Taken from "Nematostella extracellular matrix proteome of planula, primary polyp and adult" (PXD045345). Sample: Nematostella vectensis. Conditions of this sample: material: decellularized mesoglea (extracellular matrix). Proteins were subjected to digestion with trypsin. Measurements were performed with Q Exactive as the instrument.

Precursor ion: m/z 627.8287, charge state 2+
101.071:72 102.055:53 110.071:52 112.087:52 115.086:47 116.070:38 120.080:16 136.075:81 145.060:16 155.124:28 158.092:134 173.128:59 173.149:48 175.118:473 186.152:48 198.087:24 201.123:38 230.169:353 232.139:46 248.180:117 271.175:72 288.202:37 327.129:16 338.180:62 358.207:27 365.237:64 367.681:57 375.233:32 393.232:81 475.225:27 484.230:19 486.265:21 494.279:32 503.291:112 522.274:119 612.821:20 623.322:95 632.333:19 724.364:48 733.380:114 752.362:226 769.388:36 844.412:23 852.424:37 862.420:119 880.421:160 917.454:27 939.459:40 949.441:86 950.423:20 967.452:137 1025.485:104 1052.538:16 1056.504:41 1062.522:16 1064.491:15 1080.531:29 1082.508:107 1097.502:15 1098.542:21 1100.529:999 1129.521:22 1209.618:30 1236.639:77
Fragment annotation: 101.071 -> imm. Q; 102.055 -> imm. E; 112.087 -> imm. R-NH3; 136.075 -> imm. Y; 158.092 -> y1-NH3; 173.128 -> internal SL-CO; 175.118 -> y1; 201.123 -> internal SL; 230.169 -> tag ion; 271.175 -> y2-NH3; 288.202 -> y2; 358.207 -> y3-NH3; 365.237 -> a1; 375.233 -> y3; 393.232 -> b1; 486.265 -> y4-NH3; 494.279 -> a2; 503.291 -> y4; 522.274 -> b2; 623.322 -> b3; 632.333 -> y5; 724.364 -> a4; 733.380 -> y6; 752.362 -> b4; 844.412 -> y7-H2O; 852.424 -> a5; 862.420 -> y7; 880.421 -> b5; 939.459 -> a6; 949.441 -> b6-H2O; 950.423 -> b6-NH3; 967.452 -> b6; 1052.538 -> a7; 1062.522 -> b7-H2O; 1080.531 -> b7
Leading candidate: [TMT6plex]-YQ[Deamidated]TEQSLR (99%)
Modified residues: a TMT 6/10/11-plex tag on the N-terminus and deamidation on Q2 | Formula: C51[13C]4H88N13[15N]O19 | Measured neutral mass: 1253.643 Da | Residues whose order the peaks leave open: none